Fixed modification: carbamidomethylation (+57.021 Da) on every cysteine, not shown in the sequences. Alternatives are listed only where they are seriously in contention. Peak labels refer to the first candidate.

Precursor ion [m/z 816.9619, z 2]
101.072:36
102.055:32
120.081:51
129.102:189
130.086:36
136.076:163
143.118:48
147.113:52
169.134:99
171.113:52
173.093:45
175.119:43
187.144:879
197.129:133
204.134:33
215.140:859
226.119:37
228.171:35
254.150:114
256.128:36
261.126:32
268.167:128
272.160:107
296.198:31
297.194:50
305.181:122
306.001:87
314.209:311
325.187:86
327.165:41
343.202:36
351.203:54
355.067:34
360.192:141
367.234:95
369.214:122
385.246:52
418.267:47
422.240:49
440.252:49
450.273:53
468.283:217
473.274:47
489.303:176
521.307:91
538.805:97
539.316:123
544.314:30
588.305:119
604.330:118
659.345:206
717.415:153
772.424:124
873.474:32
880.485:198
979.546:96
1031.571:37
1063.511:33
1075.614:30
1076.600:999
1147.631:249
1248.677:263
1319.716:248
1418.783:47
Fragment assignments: 129.102 [y1-H2O] | 130.086 [y1-NH3] | 136.076 [imm. Y] | 143.118 [int VA-CO] | 147.113 [y1] | 171.113 [int VA] | 173.093 [int AT] | 187.144 [a2] | 197.129 [b2-H2O] | 204.134 [y2] | 215.140 [b2] | 254.150 [int VAT-H2O] | 268.167 [int APV] | 272.160 [int VAT] | 296.198 [b3-H2O] | 305.181 [y3] | 314.209 [b3] | 360.192 [int PVY] | 367.234 [b4-H2O] | 369.214 [int TAPV] | 385.246 [b4] | 418.267 [y4] | 468.283 [b5-H2O] | 473.274 [int PVYL] | 489.303 [y5] | 538.805 [y10++] | 539.316 [b6-H2O] | 588.305 [int PVYLN[Deamidated]] | 604.330 [y6] | 659.345 [int PVYLN[Deamidated]A] | 717.415 [y7] | 880.485 [y8] | 979.546 [y9] | 1076.600 [y10] | 1147.631 [y11] | 1248.677 [y12] | 1319.716 [y13] | 1418.783 [y14]
Sequences that fit:
#1 TLVATAPVYLN[Deamidated]ALTGK 99%
Calculated mass: 1631.9134 Da | Explained intensity: 84% | Bonds covered: 14 of 15 | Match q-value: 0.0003 | Species: Clostridioides difficile

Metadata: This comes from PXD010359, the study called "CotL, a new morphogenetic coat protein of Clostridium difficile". Species sampled: Clostridioides difficile 630. Experimental condition: strain: 630; material: spores; extract: total spore proteins, urea 8 M. The peptides result from digestion with trypsin. Recorded with HCD fragmentation (instrument: Q Exactive HF).